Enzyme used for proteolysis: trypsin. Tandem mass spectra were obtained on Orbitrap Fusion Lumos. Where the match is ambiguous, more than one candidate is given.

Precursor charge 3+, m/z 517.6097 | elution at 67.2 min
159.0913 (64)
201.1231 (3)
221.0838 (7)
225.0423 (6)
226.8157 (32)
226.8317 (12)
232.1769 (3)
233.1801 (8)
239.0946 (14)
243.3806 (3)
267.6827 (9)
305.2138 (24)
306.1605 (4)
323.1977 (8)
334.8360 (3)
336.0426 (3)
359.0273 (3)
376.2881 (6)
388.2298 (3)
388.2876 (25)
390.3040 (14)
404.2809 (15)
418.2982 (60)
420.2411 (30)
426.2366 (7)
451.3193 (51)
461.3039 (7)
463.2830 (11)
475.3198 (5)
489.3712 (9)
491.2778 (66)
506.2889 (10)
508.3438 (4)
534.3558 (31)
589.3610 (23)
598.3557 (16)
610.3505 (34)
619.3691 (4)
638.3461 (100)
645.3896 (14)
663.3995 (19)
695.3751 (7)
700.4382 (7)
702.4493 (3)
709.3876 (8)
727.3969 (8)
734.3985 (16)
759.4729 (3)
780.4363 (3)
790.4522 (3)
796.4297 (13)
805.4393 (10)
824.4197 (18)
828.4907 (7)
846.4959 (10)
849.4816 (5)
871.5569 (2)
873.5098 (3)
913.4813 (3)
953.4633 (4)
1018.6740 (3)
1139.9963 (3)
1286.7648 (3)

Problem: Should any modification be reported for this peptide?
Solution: Yes. To report: a TMTpro tag on the N-terminus, oxidation on M6 and a TMTpro tag on K7.

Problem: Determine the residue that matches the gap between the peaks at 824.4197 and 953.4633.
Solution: The residue matching the gap of 129.0436 is glutamate (E), residue mass 129.0426.

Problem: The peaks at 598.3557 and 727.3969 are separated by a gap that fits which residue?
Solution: For a gap of 129.0412, the match is glutamate (E), with residue mass 129.0426.

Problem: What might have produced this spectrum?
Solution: (tmtpro)-DAFWEM(ox)K(tmtpro) [0.99]

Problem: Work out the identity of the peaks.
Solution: 159.0913 imm(W); 305.2138 cleaved tag; 420.2411 b1+; 451.3193 y1+; 463.2830 a2+; 491.2778 b2+; 534.3558 y2-CH4SO+; 598.3557 y2+; 610.3505 a3+; 638.3461 b3+; 663.3995 y3-CH4SO+; 709.3876 y3-H2O+; 727.3969 y3+; 796.4297 a4+; 824.4197 b4+; 849.4816 y4-CH4SO+; 913.4813 y4+; 953.4633 b5+

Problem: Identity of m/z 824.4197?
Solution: The m/z 824.4197 peak is b4+, meaning the first 4 residues (DAFW), charge 1+.

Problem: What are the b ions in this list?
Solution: b1, b2, b3, b4 and b5.